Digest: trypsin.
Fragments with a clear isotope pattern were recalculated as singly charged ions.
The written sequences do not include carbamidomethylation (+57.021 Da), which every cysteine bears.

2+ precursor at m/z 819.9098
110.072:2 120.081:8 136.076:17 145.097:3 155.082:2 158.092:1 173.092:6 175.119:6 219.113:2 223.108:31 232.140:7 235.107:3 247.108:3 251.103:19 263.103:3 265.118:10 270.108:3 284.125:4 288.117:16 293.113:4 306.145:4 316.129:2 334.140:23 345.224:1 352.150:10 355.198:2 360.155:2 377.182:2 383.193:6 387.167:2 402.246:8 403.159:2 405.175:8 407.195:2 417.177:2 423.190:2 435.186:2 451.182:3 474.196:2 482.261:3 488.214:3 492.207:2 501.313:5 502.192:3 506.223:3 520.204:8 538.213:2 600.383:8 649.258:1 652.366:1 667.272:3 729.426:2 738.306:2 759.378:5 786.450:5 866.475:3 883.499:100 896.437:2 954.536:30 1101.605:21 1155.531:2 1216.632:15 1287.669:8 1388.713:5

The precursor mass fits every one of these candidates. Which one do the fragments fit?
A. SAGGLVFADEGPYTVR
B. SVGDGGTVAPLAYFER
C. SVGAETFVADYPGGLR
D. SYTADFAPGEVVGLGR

D, i.e. SYTADFAPGEVVGLGR. Matched b and y ions by option: 1 for A, 1 for B, 3 for C and 18 for D.

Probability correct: 0.99
Fragment matches:
120.081 → imm F
136.076 → imm Y
145.097 → internal TA-CO
155.082 → internal PG
158.092 → y1-NH3
173.092 → internal TA
175.119 → y1
219.113 → internal FA
223.108 → a2
232.140 → y2
235.107 → internal DF-CO
247.108 → internal YT-H2O
251.103 → b2
263.103 → internal DF
265.118 → internal YT
270.108 → internal TAD-H2O
284.125 → internal PGE
288.117 → internal TAD
334.140 → b3-H2O
345.224 → y3
352.150 → b3
383.193 → internal PGEV
402.246 → y4
405.175 → b4-H2O
423.190 → b4
435.186 → internal TADF
451.182 → internal YTAD
482.261 → internal PGEVV
501.313 → y5
520.204 → b5-H2O
538.213 → b5
600.383 → y6
667.272 → b6-H2O
729.426 → y7
738.306 → b7-H2O
786.450 → y8
866.475 → y9-NH3
883.499 → y9
954.536 → y10
1101.605 → y11
1216.632 → y12
1287.669 → y13
1388.713 → y14